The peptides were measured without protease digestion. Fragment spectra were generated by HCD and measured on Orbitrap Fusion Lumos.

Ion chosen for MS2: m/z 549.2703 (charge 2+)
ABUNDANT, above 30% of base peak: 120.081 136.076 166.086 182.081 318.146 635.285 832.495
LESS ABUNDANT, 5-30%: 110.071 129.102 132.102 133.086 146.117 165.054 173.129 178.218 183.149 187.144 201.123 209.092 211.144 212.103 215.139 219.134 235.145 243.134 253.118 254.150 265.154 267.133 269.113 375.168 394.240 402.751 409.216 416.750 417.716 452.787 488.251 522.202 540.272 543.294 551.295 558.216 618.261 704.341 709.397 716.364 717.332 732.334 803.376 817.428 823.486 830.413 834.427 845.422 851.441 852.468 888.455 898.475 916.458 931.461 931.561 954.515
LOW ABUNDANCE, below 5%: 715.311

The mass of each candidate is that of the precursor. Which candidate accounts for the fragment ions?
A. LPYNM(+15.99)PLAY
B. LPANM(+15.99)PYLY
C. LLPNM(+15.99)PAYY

A, peptide LPYNM(+15.99)PLAY. Matched b and y ions stand at 8 for A, 4 for B and 2 for C.

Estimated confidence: 98%
Fragment ions:
136.076,imm Y
182.081,y1
183.149,a2
211.144,b2
253.118,y2
375.168,internal PYN
488.251,b4
522.202,internal PYNM(+15.99)
618.261,b5-NH3
635.285,b5
704.341,a6
715.311,b6-NH3
732.334,b6
817.428,a7
845.422,b7
916.458,b8